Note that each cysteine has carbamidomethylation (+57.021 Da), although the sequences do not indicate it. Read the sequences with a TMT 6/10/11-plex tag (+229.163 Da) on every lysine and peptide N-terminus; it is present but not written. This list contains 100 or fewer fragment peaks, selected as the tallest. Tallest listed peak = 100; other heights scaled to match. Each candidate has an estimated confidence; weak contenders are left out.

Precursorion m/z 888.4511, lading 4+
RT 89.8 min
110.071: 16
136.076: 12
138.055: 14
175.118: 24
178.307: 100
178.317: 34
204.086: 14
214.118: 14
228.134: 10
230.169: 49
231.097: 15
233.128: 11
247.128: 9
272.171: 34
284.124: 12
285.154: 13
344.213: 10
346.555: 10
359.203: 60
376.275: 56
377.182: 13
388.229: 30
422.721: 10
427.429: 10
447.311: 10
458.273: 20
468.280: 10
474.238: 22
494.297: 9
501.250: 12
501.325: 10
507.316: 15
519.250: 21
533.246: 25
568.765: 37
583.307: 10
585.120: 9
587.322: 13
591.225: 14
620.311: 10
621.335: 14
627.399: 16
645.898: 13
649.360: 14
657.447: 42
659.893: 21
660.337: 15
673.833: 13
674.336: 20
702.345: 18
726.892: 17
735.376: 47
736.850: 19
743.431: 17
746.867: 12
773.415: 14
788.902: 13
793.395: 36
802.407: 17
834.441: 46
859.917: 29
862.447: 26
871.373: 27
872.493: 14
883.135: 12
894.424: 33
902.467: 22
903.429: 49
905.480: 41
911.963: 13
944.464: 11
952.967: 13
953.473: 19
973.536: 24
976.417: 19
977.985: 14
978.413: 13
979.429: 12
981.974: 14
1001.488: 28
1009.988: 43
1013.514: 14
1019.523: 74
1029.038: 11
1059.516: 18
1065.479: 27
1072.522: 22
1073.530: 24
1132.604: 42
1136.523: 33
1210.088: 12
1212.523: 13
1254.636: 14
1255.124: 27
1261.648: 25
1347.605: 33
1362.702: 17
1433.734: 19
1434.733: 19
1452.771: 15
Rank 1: SAEYM(+15.99)THAPLGSLN(+0.98)SVGGVATEINAVNYVSPR 70%; else SAEYMTH(+15.99)APLGSLN(+0.98)SVGGVATEINAVNYVSPR 30%
Positional isomers that this scan does not fully resolve.
Protein: Photosystem II CP43 reaction center protein (psbC, P56778)
Protein's organism: Arabidopsis thaliana
Fragment annotation (first sequence): 175.12 = y1 | 272.17 = y2 | 359.20 = y3 | 458.27 = y4 | 621.34 = y5 | 735.38 = y6 | 834.44 = y7 | 905.48 = y8 | 1019.52 = y9 | 1132.60 = y10 | 1261.65 = y11 | 1362.70 = y12 | 1433.73 = y13 | 1065.48 = b7 | 533.25 = b7²⁺ | 1136.52 = b8 | 568.77 = b8²⁺ | 673.83 = b10²⁺ | 702.35 = b11²⁺ | 802.41 = b13²⁺ | 859.92 = b14²⁺ | 903.43 = b15²⁺ | 952.97 = b16²⁺ | 1009.99 = b18²⁺ | 1059.52 = b19²⁺ | 1210.09 = b22²⁺ | 1001.49 = b7-CH4SO | 1072.52 = b8-CH4SO | 736.85 = b12-H2O²⁺ | 793.40 = b13-H2O²⁺ | 894.42 = b15-H2O²⁺ | 944.46 = b16-NH3²⁺ | 214.12 = internal VN | 228.13 = internal IN | 231.10 = internal TE | 285.15 = internal NAV | 377.18 = internal VNY | 468.28 = internal PLGSL | 583.31 = internal PLGSLN(+0.98) | 110.07 = H immonium | 136.08 = Y immonium | 230.17 = cleaved tag | 674.34 = b10²⁺ iso1 | 953.47 = b16²⁺ iso1 | 1073.53 = b8-CH4SO iso1 | 1434.73 = y13 iso1

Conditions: Organism of origin: Arabidopsis thaliana. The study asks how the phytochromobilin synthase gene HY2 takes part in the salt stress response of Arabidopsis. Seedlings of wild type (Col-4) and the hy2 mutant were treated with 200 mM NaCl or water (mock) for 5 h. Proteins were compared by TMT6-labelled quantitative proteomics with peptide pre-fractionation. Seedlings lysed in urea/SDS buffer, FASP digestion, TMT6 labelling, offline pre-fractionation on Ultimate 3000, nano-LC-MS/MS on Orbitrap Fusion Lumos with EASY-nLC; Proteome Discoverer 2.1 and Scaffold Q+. Sample details: strain: Col-4; material: seedlings; genotype: wild type; medium: half-strength Murashige and Skoog, 1% sucrose, agar; fraction: 5. Proteolysis: trypsin. Setup: Orbitrap Fusion Lumos, HCD.